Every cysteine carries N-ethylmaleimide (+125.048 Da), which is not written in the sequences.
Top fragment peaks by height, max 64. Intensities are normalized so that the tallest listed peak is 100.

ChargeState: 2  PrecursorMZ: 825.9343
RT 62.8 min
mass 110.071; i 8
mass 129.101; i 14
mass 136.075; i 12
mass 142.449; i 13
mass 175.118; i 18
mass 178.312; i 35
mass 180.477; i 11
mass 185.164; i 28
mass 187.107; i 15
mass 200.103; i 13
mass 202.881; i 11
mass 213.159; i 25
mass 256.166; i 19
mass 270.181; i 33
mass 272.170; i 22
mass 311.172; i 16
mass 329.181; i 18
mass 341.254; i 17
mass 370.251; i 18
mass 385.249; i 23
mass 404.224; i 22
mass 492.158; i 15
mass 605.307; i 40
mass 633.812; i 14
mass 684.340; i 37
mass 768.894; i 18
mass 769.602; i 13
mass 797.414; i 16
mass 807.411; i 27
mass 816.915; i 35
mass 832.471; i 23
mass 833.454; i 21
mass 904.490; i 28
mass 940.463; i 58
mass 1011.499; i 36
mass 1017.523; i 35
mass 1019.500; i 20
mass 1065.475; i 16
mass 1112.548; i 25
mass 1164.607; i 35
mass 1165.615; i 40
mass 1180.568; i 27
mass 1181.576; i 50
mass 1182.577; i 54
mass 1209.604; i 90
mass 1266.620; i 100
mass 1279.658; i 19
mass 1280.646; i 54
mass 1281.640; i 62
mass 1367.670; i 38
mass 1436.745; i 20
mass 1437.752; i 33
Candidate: LGITGPTACQAGAIPR
P(correct): 99%
Calculated mass: 1649.8559 Da
Precursor error: -1.1 ppm
Explained intensity: 38%
Cleavages seen: 9 of 15
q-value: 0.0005
Annotation: y1 (175.118); y2 (272.170); y8 (940.463); y9 (1011.499); y10 (1112.548); y11 (1209.604); y11++ (605.307); y12++ (633.812); y13 (1367.670); y13++ (684.340); b4 (385.249); b13 (1266.620); parent-H2O++ (816.915); AGA internal (200.103); GITG internal (329.181)

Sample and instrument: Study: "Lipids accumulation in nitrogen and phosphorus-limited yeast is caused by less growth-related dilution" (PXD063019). Organisms in this study: Yarrowia lipolytica and Rhodotorula toruloides. Experimental condition: strain: IFO0880; material: cells; method: label-free data-dependent acquisition, Orbitrap Fusion Lumos. Digested with trypsin. How were the ions fragmented? By HCD.